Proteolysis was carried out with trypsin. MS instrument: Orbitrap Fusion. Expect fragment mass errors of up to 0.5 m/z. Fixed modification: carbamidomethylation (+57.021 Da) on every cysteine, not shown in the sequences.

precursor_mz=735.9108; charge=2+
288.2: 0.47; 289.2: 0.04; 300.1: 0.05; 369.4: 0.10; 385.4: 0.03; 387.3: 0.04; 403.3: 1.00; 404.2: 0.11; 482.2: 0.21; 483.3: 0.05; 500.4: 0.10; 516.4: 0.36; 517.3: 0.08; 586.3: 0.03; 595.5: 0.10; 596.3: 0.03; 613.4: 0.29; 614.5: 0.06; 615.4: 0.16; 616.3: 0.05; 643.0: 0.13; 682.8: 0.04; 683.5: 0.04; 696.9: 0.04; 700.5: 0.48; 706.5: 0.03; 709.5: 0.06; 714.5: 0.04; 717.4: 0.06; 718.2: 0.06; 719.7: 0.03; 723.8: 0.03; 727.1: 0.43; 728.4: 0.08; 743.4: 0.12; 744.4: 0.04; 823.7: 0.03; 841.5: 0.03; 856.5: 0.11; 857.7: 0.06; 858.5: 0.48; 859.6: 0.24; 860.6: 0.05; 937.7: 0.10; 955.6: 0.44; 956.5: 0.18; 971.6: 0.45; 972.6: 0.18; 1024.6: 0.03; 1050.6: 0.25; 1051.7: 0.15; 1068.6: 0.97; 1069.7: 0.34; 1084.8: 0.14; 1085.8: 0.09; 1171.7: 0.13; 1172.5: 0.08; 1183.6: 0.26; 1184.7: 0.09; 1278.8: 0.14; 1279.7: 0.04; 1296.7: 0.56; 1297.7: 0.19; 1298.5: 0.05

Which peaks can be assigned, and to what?
288.2	y2
403.3	y3
516.4	y4
615.4	y5
743.4	y6
858.5	y7
971.6	y8
1084.8	y9
1171.7	y10
586.3	y10 2+
643.0	y11 2+
300.1	b3
387.3	b4
500.4	b5
613.4	b6
728.4	b7
856.5	b8
955.6	b9
1068.6	b10
1183.6	b11
1296.7	b12
385.4	y3-H2O
841.5	y7-NH3
369.4	b4-H2O
482.2	b5-H2O
1050.6	b10-H2O
1278.8	b12-H2O
727.1	p-H2O 2+
404.2	y3 M+1
517.3	y4 M+1
614.5	b6 M+1
616.3	y5 M+1
744.4	y6 M+1
857.7	b8 M+1
859.6	y7 M+1
956.5	b9 M+1
972.6	y8 M+1
1051.7	b10-H2O M+1
1069.7	b10 M+1
1085.8	y9 M+1
1172.5	y10 M+1
1184.7	b11 M+1
1297.7	b12 M+1

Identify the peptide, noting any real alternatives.
1. DALSLLDQVIDIR (confidence 99%)

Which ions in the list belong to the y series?
y2, y3, y4, y5, y6, y7, y8, y9, y10 and y11.

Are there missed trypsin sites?
It has none.